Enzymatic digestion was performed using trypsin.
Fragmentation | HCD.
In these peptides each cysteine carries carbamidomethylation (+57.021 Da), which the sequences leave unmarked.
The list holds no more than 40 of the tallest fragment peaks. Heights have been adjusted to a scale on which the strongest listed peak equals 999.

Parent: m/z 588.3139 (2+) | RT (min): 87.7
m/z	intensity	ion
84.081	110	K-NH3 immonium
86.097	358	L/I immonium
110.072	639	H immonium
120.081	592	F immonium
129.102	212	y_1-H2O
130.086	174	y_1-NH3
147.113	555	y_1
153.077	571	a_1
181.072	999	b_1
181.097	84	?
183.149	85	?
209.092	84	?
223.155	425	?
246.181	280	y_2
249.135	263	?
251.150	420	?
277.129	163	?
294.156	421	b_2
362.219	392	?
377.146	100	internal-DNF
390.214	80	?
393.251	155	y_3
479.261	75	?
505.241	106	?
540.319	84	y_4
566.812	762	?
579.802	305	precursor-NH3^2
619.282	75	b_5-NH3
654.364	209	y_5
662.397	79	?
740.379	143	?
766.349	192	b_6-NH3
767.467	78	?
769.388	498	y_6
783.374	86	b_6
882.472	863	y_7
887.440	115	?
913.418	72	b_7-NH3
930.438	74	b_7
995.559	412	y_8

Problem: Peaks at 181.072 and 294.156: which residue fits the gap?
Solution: It works out to 113.084, which fits leucine or isoleucine (L/I) (residue mass 113.084).

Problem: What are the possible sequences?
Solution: [Carbamyl]-HIIDNFFVK
Conf.: confident

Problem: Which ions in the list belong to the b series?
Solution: b1, b2, b6 and b7.

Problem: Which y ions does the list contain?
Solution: y1, y2, y3, y4, y5, y6, y7 and y8.